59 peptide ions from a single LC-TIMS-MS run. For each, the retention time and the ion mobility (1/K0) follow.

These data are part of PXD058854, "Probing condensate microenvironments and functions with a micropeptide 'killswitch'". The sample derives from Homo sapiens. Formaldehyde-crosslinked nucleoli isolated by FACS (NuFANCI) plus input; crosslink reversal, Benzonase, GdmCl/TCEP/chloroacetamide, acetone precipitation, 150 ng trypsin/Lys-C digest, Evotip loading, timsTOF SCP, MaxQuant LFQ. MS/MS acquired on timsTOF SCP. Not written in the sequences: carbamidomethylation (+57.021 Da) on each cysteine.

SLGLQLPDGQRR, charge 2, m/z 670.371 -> 1/K0 0.963, RT 29.9 min
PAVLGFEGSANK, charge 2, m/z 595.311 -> 1/K0 0.898, RT 28.8 min
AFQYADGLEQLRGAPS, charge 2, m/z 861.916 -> 1/K0 1.068, RT 39.1 min
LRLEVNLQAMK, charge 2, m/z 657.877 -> 1/K0 0.995, RT 37.7 min
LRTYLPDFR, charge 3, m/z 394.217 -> 1/K0 0.715, RT 34.3 min
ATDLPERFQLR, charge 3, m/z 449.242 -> 1/K0 0.735, RT 31.1 min
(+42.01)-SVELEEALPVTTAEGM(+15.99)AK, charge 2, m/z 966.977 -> 1/K0 1.193, RT 51.4 min
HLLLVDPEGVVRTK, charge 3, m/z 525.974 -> 1/K0 0.826, RT 36.0 min
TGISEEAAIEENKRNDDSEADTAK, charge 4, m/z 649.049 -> 1/K0 0.898, RT 18.6 min
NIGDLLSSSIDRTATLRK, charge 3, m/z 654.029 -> 1/K0 0.909, RT 42.0 min
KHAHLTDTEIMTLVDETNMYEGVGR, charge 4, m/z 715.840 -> 1/K0 0.896, RT 43.5 min
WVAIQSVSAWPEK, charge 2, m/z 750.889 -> 1/K0 1.008, RT 43.0 min
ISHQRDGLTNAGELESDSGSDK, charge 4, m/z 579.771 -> 1/K0 0.877, RT 17.5 min
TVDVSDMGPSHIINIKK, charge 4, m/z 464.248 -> 1/K0 0.743, RT 33.6 min
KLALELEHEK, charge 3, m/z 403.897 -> 1/K0 0.726, RT 20.9 min
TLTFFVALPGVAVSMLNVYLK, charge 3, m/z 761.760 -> 1/K0 1.094, RT 64.7 min
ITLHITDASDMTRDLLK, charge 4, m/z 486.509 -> 1/K0 0.801, RT 43.9 min
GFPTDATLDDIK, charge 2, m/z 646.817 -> 1/K0 0.957, RT 36.9 min
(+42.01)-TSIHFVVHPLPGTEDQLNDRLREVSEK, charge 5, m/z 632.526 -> 1/K0 0.871, RT 42.4 min
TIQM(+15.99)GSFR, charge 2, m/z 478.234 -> 1/K0 0.759, RT 26.5 min
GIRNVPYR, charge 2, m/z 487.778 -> 1/K0 0.836, RT 14.9 min
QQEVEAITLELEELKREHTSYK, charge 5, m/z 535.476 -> 1/K0 0.811, RT 42.0 min
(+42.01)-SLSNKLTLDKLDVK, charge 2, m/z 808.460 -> 1/K0 1.086, RT 38.2 min
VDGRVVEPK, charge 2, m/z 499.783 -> 1/K0 0.874, RT 12.7 min
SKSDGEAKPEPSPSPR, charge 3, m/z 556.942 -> 1/K0 0.861, RT 11.0 min
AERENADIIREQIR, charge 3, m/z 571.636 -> 1/K0 0.855, RT 21.5 min
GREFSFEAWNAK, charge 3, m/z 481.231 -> 1/K0 0.785, RT 34.5 min
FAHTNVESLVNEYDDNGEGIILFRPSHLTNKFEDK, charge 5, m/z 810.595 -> 1/K0 0.982, RT 47.0 min
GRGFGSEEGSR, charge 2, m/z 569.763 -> 1/K0 0.870, RT 11.2 min
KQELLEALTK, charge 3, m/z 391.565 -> 1/K0 0.683, RT 30.8 min
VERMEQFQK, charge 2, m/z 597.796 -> 1/K0 0.916, RT 14.9 min
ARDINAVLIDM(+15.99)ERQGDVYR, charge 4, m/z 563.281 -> 1/K0 0.805, RT 41.0 min
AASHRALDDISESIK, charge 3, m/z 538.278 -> 1/K0 0.819, RT 23.8 min
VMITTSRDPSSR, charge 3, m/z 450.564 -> 1/K0 0.713, RT 15.3 min
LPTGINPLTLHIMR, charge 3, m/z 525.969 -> 1/K0 0.818, RT 46.0 min
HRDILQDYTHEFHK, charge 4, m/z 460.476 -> 1/K0 0.757, RT 25.9 min
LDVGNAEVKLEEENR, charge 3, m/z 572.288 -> 1/K0 0.855, RT 28.4 min
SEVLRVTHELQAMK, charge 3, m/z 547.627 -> 1/K0 0.824, RT 29.6 min
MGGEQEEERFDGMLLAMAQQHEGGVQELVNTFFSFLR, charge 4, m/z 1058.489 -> 1/K0 1.036, RT 64.4 min
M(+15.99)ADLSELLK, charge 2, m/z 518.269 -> 1/K0 0.835, RT 43.5 min
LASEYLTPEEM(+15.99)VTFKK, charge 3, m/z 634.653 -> 1/K0 0.871, RT 40.8 min
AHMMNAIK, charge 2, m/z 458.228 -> 1/K0 0.816, RT 14.3 min
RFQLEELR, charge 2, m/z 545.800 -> 1/K0 0.885, RT 28.4 min
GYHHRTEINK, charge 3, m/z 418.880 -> 1/K0 0.695, RT 10.1 min
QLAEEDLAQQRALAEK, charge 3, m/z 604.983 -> 1/K0 0.860, RT 25.3 min
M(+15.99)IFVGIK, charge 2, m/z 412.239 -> 1/K0 0.746, RT 31.3 min
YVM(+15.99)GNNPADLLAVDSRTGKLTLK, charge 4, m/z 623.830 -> 1/K0 0.878, RT 40.5 min
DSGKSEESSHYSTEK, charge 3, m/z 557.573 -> 1/K0 0.824, RT 10.6 min
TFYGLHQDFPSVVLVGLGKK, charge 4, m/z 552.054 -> 1/K0 0.870, RT 48.1 min
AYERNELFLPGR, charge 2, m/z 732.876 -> 1/K0 1.015, RT 30.7 min
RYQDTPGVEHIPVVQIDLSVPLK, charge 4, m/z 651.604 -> 1/K0 0.920, RT 48.7 min
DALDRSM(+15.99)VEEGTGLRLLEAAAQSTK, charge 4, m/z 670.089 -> 1/K0 0.906, RT 45.2 min
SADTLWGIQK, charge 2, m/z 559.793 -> 1/K0 0.868, RT 32.7 min
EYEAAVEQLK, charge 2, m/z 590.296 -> 1/K0 0.907, RT 24.5 min
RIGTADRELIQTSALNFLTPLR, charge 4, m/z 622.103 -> 1/K0 0.880, RT 50.4 min
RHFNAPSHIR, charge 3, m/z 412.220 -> 1/K0 0.739, RT 11.7 min
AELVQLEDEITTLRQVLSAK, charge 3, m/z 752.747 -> 1/K0 0.993, RT 61.3 min
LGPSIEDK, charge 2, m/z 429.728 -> 1/K0 0.753, RT 18.7 min
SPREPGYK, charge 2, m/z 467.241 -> 1/K0 0.861, RT 11.0 min